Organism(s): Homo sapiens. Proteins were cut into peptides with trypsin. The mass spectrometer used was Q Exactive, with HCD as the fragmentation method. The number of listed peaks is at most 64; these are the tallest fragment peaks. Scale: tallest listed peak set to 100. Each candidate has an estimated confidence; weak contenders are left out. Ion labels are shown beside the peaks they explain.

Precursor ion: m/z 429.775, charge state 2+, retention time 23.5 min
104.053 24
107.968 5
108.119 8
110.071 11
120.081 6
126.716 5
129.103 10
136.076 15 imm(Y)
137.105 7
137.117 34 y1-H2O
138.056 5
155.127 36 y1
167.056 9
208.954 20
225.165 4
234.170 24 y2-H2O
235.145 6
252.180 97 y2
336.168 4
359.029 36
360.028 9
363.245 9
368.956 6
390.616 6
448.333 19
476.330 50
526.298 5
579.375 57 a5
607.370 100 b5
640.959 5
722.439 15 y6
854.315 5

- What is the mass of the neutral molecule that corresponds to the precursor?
  A neutral mass of 857.535 Da follows from (m/z − 1.00728) × 2.

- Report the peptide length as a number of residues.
  The peptide has 7 residues.

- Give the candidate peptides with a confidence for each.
  K[Label:13C(6)15N(2)]YIPPPK[Label:13C(6)15N(2)] [90%]